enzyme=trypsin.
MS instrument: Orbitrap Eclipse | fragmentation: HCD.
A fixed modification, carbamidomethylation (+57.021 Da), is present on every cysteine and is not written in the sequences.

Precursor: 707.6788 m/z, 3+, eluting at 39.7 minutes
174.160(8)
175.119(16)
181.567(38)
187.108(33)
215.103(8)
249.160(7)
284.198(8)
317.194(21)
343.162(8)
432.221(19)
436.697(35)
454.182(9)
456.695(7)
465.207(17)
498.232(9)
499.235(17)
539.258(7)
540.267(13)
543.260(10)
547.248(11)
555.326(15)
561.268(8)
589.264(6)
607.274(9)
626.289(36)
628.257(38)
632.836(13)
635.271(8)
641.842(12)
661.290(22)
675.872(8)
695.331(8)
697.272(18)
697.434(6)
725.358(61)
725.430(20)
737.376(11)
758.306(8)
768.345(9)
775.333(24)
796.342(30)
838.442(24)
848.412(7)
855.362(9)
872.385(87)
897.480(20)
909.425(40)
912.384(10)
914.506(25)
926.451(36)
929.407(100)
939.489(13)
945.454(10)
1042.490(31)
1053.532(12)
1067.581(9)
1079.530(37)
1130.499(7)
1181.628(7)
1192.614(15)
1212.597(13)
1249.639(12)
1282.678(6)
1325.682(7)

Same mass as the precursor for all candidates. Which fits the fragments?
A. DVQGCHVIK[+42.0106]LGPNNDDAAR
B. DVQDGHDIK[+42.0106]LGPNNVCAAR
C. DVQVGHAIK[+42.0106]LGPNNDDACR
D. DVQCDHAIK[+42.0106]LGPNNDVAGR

The answer is DVQGCHVIK[+42.0106]LGPNNDDAAR, option A. A count of matched b and y ions gives 22 for A, 4 for B, 3 for C and 4 for D.

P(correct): 99%
Fragment ions:
175.119 → y1
317.194 → y3
432.221 → y4
547.248 → y5
661.290 → y6
775.333 → y7
872.385 → y8
436.697 → y8^2
929.407 → y9
465.207 → y9^2
1042.490 → y10
1212.597 → y11
1325.682 → y12
215.103 → b2
343.162 → b3
697.272 → b6
796.342 → b7
909.425 → b8
1079.530 → b9
540.267 → b9^2
1192.614 → b10
1249.639 → b11
758.306 → y7-NH3
855.362 → y8-NH3
912.384 → y9-NH3
456.695 → y9-NH3^2
945.454 → y17-NH3^2
187.108 → a2
768.345 → a7
284.198 → int IK[+42.0106]